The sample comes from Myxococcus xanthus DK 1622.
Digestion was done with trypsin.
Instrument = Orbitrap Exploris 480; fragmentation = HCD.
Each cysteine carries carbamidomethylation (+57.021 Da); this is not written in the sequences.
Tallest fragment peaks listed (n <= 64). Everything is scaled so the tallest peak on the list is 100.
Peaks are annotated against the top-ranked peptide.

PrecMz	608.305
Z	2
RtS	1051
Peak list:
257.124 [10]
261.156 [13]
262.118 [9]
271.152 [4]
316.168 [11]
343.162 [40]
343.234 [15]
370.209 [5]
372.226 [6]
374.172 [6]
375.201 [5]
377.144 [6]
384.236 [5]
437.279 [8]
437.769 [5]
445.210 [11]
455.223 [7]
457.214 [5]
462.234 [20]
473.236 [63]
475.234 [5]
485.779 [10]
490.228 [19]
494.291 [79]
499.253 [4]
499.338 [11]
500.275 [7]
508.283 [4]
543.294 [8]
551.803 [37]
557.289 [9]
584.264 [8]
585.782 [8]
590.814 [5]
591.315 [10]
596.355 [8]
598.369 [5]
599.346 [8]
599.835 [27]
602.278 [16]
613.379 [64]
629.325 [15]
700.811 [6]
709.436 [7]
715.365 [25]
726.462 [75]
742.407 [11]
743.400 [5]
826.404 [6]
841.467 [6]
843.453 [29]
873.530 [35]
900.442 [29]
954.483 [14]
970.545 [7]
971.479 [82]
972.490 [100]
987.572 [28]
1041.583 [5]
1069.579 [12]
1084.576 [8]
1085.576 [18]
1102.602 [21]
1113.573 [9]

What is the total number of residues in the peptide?
It has 12 residues.

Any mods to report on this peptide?
None.

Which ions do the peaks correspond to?
261.156 = y3 | 473.236 = y5 | 602.278 = y6 | 715.365 = y7 | 900.442 = y9 | 971.479 = y10 | 316.168 = b3 | 455.223 = y5-H2O | 584.264 = y6-H2O | 257.124 = internal AGQ | 370.209 = internal IAGQ | 972.490 = y10 13C

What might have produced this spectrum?
MIAGQLEPDGGK (firm, 99%)
Further peaks fit a co-eluting peptide: LDNFINRPVK, charge 2, m/z 608.35; its peaks: 343.162 = b3 | 343.234 = y3 | 490.228 = b4 | 499.338 = y4 | 613.379 = y5 | 726.462 = y6 | 873.530 = y7 | 987.572 = y8 | 1069.579 = b9 | 1102.602 = y9